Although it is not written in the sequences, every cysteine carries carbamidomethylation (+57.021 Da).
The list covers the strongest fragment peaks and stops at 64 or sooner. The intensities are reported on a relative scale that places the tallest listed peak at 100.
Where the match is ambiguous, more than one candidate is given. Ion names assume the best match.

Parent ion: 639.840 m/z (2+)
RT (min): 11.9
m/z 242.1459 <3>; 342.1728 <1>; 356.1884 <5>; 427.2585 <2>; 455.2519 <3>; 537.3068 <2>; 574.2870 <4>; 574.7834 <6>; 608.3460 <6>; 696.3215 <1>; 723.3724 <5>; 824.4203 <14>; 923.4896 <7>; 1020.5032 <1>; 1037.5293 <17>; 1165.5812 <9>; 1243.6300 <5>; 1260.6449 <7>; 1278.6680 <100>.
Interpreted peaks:
537.3068	y4
608.3460	y5 +A
723.3724	y6 +D
824.4203	y7 +T
923.4896	y8 +V
1037.5293	y9 +N
1165.5812	y10 +Q
242.1459	b2 +IQ
356.1884	b3 +N
455.2519	b4 +V
1020.5032	y9-NH3
574.2870	y10-H2O++
574.7834	y10-NH3++
1278.6680	parent
342.1728	QNV internal
Ranking:
1. IQNVTDASFRK | very high
Matched intensity: 92%; Bonds covered: 7 of 10; Observed mass: 1277.665 Da

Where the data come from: The protein sample was treated with trypsin for digestion.